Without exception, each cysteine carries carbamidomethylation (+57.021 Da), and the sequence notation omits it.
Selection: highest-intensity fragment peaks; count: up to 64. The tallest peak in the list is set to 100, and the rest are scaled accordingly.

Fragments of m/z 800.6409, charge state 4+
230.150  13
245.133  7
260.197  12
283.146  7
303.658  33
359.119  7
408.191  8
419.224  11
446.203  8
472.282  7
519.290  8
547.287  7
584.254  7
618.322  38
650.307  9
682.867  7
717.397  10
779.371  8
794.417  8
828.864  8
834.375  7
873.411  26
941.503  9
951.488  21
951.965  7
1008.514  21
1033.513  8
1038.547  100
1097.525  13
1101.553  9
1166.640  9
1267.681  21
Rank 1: EGLDDKGHGFELGADDYLTKPFYLEELK
Assignment confidence: 90%
Lower-ranked matches: none found
Molecular formula: C146H215N33O48 | Mass error: -1.6 ppm | Explained intensity: 50% | Cleavages seen: 8 of 27 | Protein's organism: Streptococcus mutans | Neutral mass: 3198.534 Da
Labelled peaks:
* 230.150 = internal TK
* 260.197 = y2
* 359.119 = internal GADD
* 408.191 = internal PFY
* 446.203 = b9-H2O²⁺
* 584.254 = b11-H2O²⁺
* 794.417 = y6
* 828.864 = b16²⁺
* 834.375 = b8-H2O
* 941.503 = y7
* 951.488 = y16²⁺
* 1038.547 = y8
* 1166.640 = y9
* 1267.681 = y10

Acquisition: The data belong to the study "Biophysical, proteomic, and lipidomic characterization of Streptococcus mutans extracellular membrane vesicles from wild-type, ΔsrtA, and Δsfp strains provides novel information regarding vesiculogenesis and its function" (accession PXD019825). Biological source: Streptococcus mutans serotype C. Experimental condition: material: cytoplasmic membrane; medium: Terleckyj defined medium; genotype: wild type. The digest was prepared with trypsin. Acquired on Q Exactive HF.